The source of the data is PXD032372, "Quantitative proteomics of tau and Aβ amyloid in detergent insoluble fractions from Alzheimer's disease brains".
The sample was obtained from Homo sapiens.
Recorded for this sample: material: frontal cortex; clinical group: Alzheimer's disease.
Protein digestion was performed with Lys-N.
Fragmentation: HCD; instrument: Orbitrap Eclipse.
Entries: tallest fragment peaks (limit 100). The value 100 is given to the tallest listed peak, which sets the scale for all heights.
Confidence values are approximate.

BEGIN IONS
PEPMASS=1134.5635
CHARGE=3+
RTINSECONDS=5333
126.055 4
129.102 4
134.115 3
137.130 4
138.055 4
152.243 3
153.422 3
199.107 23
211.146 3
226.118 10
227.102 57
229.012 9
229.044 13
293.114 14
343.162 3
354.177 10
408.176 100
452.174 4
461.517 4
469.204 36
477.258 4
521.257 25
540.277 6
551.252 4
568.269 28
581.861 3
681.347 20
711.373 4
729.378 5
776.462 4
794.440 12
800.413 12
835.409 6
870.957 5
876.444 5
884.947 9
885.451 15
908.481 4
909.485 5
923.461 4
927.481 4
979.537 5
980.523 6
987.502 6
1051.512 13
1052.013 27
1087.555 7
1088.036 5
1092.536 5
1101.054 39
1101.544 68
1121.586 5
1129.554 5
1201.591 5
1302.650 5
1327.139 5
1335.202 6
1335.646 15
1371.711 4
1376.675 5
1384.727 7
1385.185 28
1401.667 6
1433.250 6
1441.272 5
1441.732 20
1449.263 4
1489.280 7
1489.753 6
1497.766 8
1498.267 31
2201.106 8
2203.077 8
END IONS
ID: KTVEEAAAPREGQGSSAVGFEVPQQDVILPEY (high)
Monoisotopic mass: 3400.6787 Da
Precursor mass error: -2.9 ppm
Backbone bonds with an ion: 8 of 31
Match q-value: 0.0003
Species: Homo sapiens
Order not fixed by the main ion series: K1-A7, P9-A17, G19-E21, P23-I28, P30-Y32
Matched peaks:
* 293.114 = y2-H2O
* 343.162 = internal-QDV
* 354.177 = internal-PQQ
* 408.176 = y3
* 469.204 = internal-PQQD
* 521.257 = y4
* 568.269 = internal-PQQDV
* 711.373 = b7-H2O
* 729.378 = b7
* 800.413 = b8
* 835.409 = b17++
* 876.444 = b18-NH3++
* 884.947 = b18++
* 885.451 = b18++ isotope
* 1051.512 = b21++
* 1052.013 = b21++ isotope
* 1092.536 = b22-NH3++
* 1101.054 = b22++
* 1201.591 = y10
* 1497.766 = b29++
* 2201.106 = b22
* 2203.077 = y21-NH3